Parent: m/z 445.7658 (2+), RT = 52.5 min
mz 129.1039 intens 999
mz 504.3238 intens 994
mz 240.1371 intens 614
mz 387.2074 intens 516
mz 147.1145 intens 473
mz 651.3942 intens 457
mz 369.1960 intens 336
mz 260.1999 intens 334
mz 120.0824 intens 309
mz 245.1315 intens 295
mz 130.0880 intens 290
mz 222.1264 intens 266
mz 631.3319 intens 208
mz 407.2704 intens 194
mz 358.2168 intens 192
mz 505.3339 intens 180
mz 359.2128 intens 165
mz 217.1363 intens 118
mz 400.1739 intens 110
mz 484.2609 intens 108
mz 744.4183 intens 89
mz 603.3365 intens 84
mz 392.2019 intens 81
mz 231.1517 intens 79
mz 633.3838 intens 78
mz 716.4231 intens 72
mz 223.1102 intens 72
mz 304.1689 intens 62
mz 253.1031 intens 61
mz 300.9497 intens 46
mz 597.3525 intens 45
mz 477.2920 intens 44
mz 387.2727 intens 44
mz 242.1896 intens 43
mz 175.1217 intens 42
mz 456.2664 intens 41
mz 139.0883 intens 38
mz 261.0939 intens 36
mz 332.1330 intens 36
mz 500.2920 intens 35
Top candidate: (pyro)-QKFPFLK 99%
Chemical formula: C46H67N9O9
Monoisotopic mass: 889.5062 Da
Explained intensity: 89%
Cleavages seen: 5 of 6
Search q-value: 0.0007
Order taken from the database: Q1-K2
Fragment matches:
mz 129.1039 intens 999 y1-H2O
mz 504.3238 intens 994 y4
mz 240.1371 intens 614 b2
mz 387.2074 intens 516 b3
mz 147.1145 intens 473 y1
mz 651.3942 intens 457 y5
mz 369.1960 intens 336 b3-H2O
mz 260.1999 intens 334 y2
mz 120.0824 intens 309 F immonium
mz 245.1315 intens 295 int(FP)
mz 130.0880 intens 290 y1-NH3
mz 222.1264 intens 266 b2-H2O
mz 631.3319 intens 208 b5
mz 407.2704 intens 194 y3
mz 358.2168 intens 192 int(PFL)
mz 505.3339 intens 180 n/a
mz 359.2128 intens 165 a3
mz 217.1363 intens 118 int(FP-CO)
mz 400.1739 intens 110 n/a
mz 484.2609 intens 108 b4
mz 744.4183 intens 89 b6
mz 603.3365 intens 84 a5
mz 392.2019 intens 81 int(FPF)
mz 231.1517 intens 79 n/a
mz 633.3838 intens 78 n/a
mz 716.4231 intens 72 a6
mz 223.1102 intens 72 b2-NH3
mz 304.1689 intens 62 n/a
mz 253.1031 intens 61 n/a
mz 300.9497 intens 46 n/a
mz 597.3525 intens 45 n/a
mz 477.2920 intens 44 n/a
mz 387.2727 intens 44 n/a
mz 242.1896 intens 43 y2-H2O
mz 175.1217 intens 42 n/a
mz 456.2664 intens 41 a4
mz 139.0883 intens 38 n/a
mz 261.0939 intens 36 n/a
mz 332.1330 intens 36 n/a
mz 500.2920 intens 35 n/a

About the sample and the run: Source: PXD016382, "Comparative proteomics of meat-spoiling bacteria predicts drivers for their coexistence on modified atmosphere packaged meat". Recorded for this sample: material: bacterial cells; medium: meat simulation medium; time: exponential growth phase. The protein sample was treated with trypsin for digestion. Peptides were fragmented with HCD and the spectra were recorded on Q Exactive HF-X.